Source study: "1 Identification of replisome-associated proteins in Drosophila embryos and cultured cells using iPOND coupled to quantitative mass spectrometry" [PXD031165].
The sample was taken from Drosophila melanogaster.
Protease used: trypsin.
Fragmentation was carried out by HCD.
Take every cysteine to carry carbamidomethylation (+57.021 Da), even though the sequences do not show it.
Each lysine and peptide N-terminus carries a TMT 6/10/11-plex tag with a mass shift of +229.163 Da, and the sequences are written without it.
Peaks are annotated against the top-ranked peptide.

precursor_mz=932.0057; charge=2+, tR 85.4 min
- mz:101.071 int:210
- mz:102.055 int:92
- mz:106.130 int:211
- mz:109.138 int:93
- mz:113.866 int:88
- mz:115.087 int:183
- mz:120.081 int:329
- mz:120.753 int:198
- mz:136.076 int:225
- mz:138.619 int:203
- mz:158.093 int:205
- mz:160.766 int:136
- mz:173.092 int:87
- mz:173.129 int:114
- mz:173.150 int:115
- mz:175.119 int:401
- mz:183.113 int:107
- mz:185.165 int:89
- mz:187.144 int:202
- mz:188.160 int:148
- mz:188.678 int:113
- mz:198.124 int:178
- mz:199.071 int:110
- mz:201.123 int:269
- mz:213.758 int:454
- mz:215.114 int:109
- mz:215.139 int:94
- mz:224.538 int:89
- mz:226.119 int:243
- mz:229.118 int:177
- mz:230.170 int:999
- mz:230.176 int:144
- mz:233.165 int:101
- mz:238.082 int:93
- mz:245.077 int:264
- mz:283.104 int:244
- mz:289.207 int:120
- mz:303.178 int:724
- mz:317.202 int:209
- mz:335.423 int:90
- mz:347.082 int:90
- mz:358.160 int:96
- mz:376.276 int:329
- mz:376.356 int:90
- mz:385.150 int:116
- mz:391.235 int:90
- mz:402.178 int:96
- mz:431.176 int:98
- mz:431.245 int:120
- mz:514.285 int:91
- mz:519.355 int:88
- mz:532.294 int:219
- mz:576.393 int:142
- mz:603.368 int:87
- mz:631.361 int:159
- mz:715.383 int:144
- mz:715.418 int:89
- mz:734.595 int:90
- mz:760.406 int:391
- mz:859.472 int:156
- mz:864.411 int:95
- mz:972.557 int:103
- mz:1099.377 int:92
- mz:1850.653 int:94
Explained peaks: {"102.06": "imm(E)", "158.09": "y(1)-NH3", "175.12": "y(1)", "215.11": "y(2)-NH3", "230.17": "whole tag", "289.21": "a(1)", "303.18": "y(3)", "317.20": "b(1)", "431.25": "b(2)", "514.29": "b(3)-H2O", "532.29": "b(3)", "603.37": "a(4)", "631.36": "b(4)", "760.41": "b(5)", "859.47": "b(6)", "972.56": "b(7)"}
Assignment: SNTVEVLATLTSDAGR (confidence 99%)
Backbone bonds with an ion: 9 of 15 | From protein: 26S proteasome non-ATPase regulatory subunit 4 (Rpn10, P55035) | Protein positions: 55-70 | Taxon: Drosophila melanogaster | Order not shown by the fragments: A8-D13, A14-G15